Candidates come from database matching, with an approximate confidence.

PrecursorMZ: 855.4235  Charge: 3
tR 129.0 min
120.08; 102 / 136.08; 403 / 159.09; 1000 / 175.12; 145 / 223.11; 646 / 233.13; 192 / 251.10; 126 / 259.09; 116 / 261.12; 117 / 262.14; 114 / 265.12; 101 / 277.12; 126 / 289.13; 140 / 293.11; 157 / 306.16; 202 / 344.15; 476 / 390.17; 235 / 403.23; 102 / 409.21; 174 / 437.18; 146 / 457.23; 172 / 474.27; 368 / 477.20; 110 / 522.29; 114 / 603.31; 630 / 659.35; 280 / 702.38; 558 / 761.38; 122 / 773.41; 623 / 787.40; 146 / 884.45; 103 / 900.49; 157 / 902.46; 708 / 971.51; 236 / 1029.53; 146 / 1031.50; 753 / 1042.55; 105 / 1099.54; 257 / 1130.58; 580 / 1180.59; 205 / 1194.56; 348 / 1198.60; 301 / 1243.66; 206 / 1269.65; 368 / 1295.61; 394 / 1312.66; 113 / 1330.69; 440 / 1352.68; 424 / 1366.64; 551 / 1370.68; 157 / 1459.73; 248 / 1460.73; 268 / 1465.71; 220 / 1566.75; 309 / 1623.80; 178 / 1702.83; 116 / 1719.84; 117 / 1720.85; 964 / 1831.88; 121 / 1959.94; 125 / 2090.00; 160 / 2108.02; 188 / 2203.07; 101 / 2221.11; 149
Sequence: DDIIFSIGHTVATYEEAVEAVER (0.99)
Mods: none | Elemental formula: C113H174N28O40 | Bond coverage: 15 of 22 | Observed mass: 2563.249 Da
Peak identities: 120.08 [imm(F)] | 136.08 [imm(Y)] | 175.12 [y1] | 259.09 [int(EE)] | 265.12 [int(TY)] | 293.11 [int(YE)] | 344.15 [b3] | 403.23 [y3] | 457.23 [b4] | 474.27 [y4] | 603.31 [y5] | 702.38 [y6] | 773.41 [y7] | 884.45 [y8-H2O] | 902.46 [y8] | 1031.50 [y9] | 1099.54 [b10] | 1180.59 [b11-H2O] | 1194.56 [y10] | 1198.60 [b11] | 1269.65 [b12] | 1295.61 [y11] | 1352.68 [b13-H2O] | 1366.64 [y12] | 1370.68 [b13] | 1465.71 [y13] | 1566.75 [y14] | 2090.00 [y19-H2O] | 2108.02 [y19] | 2203.07 [y20-H2O] | 2221.11 [y20]

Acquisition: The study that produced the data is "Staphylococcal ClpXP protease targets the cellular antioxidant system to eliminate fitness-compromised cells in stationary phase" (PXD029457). The sample material stems from Staphylococcus aureus. 100 µg protein reduced (DTT), alkylated (iodoacetamide), trypsin digested, C18 cleaned; 500 ng on 50 cm PepMap C18 nanoLC, 155 min gradient; Orbitrap Fusion Lumos DDA, HCD, MS1 120k, MS2 30k. The sample was digested using trypsin. The data come from Orbitrap Fusion Lumos.